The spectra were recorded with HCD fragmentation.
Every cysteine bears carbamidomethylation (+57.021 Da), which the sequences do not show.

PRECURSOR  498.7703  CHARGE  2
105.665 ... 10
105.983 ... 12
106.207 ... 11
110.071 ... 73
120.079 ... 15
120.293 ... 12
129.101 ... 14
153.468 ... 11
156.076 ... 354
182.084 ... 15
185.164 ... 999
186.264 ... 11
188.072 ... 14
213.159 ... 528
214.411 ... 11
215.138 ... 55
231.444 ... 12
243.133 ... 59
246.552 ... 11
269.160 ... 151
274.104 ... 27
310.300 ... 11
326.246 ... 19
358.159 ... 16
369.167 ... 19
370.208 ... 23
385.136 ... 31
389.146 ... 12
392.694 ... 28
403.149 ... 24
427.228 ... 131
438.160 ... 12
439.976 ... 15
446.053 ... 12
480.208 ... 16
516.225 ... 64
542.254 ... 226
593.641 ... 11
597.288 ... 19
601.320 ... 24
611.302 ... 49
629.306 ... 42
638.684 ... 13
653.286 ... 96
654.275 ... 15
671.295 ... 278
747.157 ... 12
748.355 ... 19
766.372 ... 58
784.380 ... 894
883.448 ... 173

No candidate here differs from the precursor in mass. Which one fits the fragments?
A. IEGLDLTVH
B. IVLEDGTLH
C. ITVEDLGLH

IVLEDGTLH, option B. Compare the matched b and y ions: 3 for A, 11 for B and 4 for C.

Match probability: 99%
Fragment assignments: 156.076 y(1) +H; 269.160 y(2) +L; 370.208 y(3) +T; 427.228 y(4) +G; 542.254 y(5) +D; 671.295 y(6) +E; 784.380 y(7) +L; 392.694 y(7)++; 883.448 y(8) +V; 213.159 b(2) +IV; 326.246 b(3) +L; 653.286 y(6)-H2O; 766.372 y(7)-H2O; 185.164 a(2); 215.138 int TL; 243.133 int LE; 274.104 int DGT; 358.159 int LED; 110.071 Imm-H